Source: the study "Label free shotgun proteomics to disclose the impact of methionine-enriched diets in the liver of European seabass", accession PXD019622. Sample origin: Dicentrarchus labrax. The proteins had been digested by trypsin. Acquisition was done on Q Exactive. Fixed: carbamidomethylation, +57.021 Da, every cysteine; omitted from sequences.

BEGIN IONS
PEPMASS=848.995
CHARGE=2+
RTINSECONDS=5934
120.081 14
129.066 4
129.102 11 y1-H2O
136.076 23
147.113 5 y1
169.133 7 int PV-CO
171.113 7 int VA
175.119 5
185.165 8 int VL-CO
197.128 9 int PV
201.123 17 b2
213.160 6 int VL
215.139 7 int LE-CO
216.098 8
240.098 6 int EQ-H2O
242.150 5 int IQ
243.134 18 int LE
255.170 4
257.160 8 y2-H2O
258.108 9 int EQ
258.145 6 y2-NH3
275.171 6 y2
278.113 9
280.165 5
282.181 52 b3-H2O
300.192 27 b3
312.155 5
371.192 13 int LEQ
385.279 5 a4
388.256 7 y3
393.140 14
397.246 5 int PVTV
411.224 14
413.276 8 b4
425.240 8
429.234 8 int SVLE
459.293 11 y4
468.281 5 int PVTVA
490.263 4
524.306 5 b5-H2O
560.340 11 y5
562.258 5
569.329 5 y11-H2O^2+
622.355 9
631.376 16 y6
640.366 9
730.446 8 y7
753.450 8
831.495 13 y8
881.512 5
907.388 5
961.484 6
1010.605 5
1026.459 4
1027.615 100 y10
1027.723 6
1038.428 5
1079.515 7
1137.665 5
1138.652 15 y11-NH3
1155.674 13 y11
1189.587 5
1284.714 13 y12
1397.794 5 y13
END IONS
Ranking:
1. LSVLEQPVTVATAIQK	99%
Modified residues: none; Cleavages seen: 13 of 15; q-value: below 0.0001; Organism: Dicentrarchus labrax; Order taken from the database: L1-S2, P7-V8